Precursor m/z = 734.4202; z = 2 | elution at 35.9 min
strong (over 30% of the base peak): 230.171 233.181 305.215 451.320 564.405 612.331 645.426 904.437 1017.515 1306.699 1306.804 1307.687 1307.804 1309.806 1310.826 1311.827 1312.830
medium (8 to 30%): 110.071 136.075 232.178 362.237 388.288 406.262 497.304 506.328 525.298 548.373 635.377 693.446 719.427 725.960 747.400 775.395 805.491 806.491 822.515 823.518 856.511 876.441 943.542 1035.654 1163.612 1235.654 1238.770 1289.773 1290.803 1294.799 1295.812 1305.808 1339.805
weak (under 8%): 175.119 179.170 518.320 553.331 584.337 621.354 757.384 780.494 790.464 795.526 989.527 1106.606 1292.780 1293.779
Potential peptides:
* (tmtpro)-GYSYELK(tmtpro), probability 99%
Modified residues: a TMTpro tag on the N-terminus and a TMTpro tag on K7
Elemental formula: C56[13C]14H108N10[15N]4O19
Calculated mass: 1466.8266 Da
Precursor error: -0.5 ppm
Explained intensity: 34%
Bond coverage: 6 of 6
Neutral mass: 1466.826 Da
Matched peaks:
136.075,Imm-Y
305.215,tag ion
362.237,b1
451.320,y1
497.304,a2
525.298,b2
564.405,y2
584.337,a3
612.331,b3
693.446,y3
747.400,a4
757.384,b4-H2O
775.395,b4
856.511,y4
876.441,a5
904.437,b5
943.542,y5
989.527,a6
1017.515,b6
1106.606,y6

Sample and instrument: Sample species: Homo sapiens. The peptides come from proteins digested with trypsin. Spectra were acquired by HCD fragmentation.